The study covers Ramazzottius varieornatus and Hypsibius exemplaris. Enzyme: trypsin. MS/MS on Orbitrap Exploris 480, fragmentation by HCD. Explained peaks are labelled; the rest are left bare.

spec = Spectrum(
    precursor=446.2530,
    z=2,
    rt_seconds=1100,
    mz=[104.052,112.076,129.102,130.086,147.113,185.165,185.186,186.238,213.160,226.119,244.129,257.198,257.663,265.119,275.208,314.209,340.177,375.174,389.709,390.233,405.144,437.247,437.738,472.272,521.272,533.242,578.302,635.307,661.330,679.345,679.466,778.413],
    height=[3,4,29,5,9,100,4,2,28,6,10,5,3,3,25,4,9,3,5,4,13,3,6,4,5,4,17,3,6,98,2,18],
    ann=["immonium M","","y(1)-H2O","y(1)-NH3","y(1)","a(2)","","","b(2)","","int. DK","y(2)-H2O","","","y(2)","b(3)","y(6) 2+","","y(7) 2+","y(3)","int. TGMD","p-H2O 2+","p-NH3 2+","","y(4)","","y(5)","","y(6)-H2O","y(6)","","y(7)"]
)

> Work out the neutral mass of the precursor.
With 1.00728 as the proton mass, (m/z − 1.00728) × 2 = 890.491 Da.

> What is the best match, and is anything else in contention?
LVTGMDKK
Match probability: 99%
Other possibilities: none